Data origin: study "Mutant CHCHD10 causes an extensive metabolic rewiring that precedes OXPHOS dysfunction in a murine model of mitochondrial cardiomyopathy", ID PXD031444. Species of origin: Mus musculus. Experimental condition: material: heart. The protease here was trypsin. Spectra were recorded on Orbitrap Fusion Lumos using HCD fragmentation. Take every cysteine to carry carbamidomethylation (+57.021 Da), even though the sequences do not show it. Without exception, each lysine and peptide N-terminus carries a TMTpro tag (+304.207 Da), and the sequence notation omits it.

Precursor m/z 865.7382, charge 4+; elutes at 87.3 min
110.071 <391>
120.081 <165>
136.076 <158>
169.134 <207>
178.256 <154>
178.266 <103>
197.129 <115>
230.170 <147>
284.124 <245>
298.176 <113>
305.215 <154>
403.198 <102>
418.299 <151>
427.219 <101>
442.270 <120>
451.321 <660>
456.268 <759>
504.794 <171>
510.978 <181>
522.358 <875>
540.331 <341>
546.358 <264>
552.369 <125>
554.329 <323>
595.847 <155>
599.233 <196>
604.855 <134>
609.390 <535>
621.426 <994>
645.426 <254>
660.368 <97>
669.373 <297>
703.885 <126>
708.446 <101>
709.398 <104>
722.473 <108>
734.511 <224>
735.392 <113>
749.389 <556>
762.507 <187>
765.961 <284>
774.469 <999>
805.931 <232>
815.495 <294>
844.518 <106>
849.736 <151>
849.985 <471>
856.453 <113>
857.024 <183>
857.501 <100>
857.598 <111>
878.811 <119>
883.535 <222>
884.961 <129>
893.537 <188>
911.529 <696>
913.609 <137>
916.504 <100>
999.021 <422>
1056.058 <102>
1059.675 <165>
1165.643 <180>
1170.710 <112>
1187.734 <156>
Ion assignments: 451.321 [y1]; 522.358 [y2]; 621.426 [y3]; 734.511 [y4]; 418.299 [b1]; 546.358 [b2]; 645.426 [b3]; 774.469 [b4]; 911.529 [b5]; 456.268 [b5(2+)]; 504.794 [b6(2+)]; 554.329 [b7(2+)]; 604.855 [b8(2+)]; 669.373 [b9(2+)]; 749.389 [b10(2+)]; 805.931 [b11(2+)]; 856.453 [b12(2+)]; 884.961 [b13(2+)]; 999.021 [b15(2+)]; 1059.675 [y7-CH4SO]; 1187.734 [y8-CH4SO]; 595.847 [b8-H2O(2+)]; 660.368 [b9-H2O(2+)]; 883.535 [a5]; 849.736 [parent-CH4SO(4+)]; 169.134 [PV-CO internal]; 197.129 [PV internal]; 298.176 [PVT internal]; 427.219 [PVTE internal]; 110.071 [imm(H)]; 305.215 [intact tag]; 849.985 [parent-CH4SO(4+)+i]
Sequence: LQVEHPVTECITGLDLVQEM[Oxidation]ILVAK [confident]
Calculated mass: 3458.9014 Da
Precursor mass error: +6.4 ppm
Share of listed intensity explained: 67%
Cleavages seen: 18 of 24
Organism: Mus musculus
Observed mass: 3458.924 Da